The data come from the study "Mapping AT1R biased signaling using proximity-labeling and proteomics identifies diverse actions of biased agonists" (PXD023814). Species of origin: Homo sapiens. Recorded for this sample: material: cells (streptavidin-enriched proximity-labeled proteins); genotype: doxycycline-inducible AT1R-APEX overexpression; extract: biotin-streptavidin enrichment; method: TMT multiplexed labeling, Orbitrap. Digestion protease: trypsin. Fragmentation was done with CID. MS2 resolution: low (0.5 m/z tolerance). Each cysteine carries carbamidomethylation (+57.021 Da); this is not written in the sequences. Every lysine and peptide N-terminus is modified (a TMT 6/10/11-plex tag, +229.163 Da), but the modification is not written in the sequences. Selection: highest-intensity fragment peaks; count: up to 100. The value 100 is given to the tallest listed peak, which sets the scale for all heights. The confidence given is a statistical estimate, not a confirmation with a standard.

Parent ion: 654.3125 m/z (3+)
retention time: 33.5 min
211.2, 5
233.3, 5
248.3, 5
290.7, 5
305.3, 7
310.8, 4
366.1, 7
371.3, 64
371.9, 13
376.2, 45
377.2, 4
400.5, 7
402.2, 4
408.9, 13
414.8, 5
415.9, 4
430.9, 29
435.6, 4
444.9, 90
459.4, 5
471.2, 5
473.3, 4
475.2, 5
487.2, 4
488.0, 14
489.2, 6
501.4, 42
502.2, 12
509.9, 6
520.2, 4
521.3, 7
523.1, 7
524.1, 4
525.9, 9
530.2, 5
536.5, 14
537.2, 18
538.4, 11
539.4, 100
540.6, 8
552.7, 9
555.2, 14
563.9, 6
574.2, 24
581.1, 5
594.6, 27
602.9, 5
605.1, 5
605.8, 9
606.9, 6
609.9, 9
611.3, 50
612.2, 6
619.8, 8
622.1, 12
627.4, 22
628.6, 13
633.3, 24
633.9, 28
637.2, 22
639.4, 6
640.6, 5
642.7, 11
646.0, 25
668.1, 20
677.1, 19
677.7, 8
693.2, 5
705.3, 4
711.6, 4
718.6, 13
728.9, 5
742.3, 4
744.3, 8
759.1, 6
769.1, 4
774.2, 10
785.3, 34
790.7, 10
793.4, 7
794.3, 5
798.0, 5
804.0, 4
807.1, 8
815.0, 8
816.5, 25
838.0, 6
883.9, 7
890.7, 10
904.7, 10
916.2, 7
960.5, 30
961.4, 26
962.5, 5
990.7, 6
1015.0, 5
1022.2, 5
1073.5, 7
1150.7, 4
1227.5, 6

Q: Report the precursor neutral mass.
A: 1959.916 Da, i.e. (m/z − 1.00728) × 3.

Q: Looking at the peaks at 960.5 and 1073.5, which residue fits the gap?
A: The spacing comes out at 113.0. That corresponds to leucine or isoleucine (L/I), residue mass 113.1.

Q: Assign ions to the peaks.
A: 627.4 y5 | 774.2 y6 +F | 960.5 y8 +GE | 1073.5 y9 +I | 537.2 y9^2 | 402.2 b2 +DG | 371.3 b5^2 +SHD | 444.9 b6^2 +F | 501.4 b7^2 +I | 594.6 b9^2 +GE | 668.1 b10^2 +F | 718.6 b11^2 +T

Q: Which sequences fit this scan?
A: DGSHDFIGEFTTSYR (high)

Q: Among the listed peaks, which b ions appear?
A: b2, b5, b6, b7, b9, b10 and b11.

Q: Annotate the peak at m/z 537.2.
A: Ion y9^2 is the peak at m/z 537.2: the last 9 residues (IGEFTTSYR), charge 2+.

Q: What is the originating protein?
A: Copine-5 (CPNE5, Q9HCH3), residues 258 to 272; the same sequence is also encoded elsewhere (other genes: 2).

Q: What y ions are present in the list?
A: y5, y6, y8 and y9.